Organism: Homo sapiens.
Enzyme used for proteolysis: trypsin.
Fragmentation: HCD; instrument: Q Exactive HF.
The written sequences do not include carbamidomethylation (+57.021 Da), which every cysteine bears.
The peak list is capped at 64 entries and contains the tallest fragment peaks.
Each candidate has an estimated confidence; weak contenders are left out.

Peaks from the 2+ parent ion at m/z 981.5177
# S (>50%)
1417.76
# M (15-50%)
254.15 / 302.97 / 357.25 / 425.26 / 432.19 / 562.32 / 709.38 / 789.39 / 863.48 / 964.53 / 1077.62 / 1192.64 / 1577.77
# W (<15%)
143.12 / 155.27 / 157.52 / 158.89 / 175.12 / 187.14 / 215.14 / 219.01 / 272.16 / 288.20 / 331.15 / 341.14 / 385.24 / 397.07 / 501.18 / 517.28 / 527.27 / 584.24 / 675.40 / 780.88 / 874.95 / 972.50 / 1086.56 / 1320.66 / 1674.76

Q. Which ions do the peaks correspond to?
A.
- y1 +R, 175.12
- y2 +L, 288.20
- y3 +H, 425.26
- y4 +H, 562.32
- y5 +L, 675.40
- y7 +ST, 863.48
- y8 +T, 964.53
- y9 +I, 1077.62
- y10 +D, 1192.64
- y12 +PQ, 1417.76
- y12(2+), 709.38
- y13 +C, 1577.77
- y13(2+), 789.39
- b2 +LT, 215.14
- b3 +G, 272.16
- b4 +I, 385.24
- y13-NH3(2+), 780.88
- b3-H2O, 254.15
- b5-H2O, 527.27
- a2, 187.14
- a4, 357.25
- precursor-H2O(2+), 972.50
- internal GIC, 331.15
- internal PQD, 341.14
- internal TGIC, 432.19
- internal CPQD, 501.18

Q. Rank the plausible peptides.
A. LTGICPQDITSTLHHLR [firm, 99%]

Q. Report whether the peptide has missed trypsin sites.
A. Zero missed sites.